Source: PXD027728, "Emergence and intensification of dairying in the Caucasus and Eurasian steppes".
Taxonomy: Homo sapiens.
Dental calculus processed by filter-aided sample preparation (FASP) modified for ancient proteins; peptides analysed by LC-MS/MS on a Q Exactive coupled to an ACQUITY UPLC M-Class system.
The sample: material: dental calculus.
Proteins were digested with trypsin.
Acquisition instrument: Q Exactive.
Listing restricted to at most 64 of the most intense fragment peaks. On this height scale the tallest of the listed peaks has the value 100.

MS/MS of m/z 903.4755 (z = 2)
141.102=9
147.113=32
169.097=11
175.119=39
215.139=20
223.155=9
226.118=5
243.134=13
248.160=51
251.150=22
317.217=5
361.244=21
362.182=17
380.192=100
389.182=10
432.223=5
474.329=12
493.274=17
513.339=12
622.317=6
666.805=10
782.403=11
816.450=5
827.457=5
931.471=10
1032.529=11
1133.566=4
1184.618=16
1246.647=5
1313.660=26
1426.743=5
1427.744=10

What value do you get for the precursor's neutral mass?
Subtract 1.00728 from the m/z and multiply the result by 2: 1804.936 Da.

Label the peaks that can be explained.
y1 +K (147.113), y2 +T (248.160), y3 +I (361.244), y4 +I (474.329), y7 +THD (827.457), y10 +N[Deamidated]EL (1184.618), y11 +E (1313.660), y12 +L (1426.743), y13++ +H (782.403), b2 +LQ[Deamidated] (243.134), b3 +H (380.192), b4 +L (493.274), b5 +E (622.317), b11++ (666.805), b3-H2O (362.182), a2 (215.139), HL-CO internal (223.155), HL internal (251.150)

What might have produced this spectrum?
LQ[Deamidated]HLEN[Deamidated]ELTHDIITK, probability 0.95

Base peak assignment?
Ion: b3. m/z: 380.192. Corresponds to the first 3 residues (LQH), charge 1+.